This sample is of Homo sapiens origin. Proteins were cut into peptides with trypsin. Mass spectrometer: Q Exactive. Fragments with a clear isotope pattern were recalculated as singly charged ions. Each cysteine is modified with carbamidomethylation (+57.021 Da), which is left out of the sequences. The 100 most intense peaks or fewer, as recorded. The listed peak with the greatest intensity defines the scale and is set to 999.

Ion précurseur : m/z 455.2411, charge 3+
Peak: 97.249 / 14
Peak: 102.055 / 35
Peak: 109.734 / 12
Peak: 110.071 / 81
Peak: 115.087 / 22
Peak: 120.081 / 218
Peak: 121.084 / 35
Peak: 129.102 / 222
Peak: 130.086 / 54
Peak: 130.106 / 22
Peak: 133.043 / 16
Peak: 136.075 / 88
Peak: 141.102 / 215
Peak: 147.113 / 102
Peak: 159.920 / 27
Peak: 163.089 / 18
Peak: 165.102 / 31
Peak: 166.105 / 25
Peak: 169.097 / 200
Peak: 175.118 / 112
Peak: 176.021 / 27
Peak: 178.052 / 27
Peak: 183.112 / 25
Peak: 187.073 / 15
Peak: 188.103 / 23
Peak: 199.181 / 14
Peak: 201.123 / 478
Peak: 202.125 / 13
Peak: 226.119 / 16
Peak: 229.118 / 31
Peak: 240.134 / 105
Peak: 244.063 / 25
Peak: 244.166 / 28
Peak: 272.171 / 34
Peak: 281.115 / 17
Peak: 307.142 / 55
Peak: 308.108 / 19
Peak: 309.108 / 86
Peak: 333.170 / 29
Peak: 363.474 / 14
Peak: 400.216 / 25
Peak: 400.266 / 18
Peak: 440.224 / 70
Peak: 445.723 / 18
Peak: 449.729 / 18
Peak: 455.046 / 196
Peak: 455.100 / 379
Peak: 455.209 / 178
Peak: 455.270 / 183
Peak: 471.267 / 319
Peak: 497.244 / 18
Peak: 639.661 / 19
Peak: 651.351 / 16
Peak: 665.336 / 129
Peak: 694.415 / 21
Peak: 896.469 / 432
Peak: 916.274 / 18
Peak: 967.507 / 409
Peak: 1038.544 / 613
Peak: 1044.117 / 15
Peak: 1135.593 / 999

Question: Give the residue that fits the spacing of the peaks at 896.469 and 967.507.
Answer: A difference of 71.038 is observed; it matches alanine (A), residue mass 71.037.

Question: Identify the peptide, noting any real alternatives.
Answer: DLPAAPGRDPAAGR
Match confidence: very high, 98%

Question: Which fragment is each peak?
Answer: 141.102 (int. PA-CO), 169.097 (int. PA), 175.118 (y1), 201.123 (a2), 202.125 (a2 isotope), 226.119 (int. APG), 229.118 (b2), 240.134 (int. PAA), 400.216 (y8(2+)), 440.224 (y9-NH3(2+)), 471.267 (y5), 896.469 (y9), 967.507 (y10), 1038.544 (y11), 1135.593 (y12)

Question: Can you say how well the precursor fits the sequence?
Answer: Taking 455.2407 as the calculated m/z, the error equals +0.8 ppm.

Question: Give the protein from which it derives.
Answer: Prosaposin receptor GPR37 (GPR37, O15354), residues 87 to 100.

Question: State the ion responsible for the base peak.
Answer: m/z 1135.593 is due to y12, that is, the last 12 residues (PAAPGRDPAAGR), charge 1+.

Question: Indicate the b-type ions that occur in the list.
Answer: b2.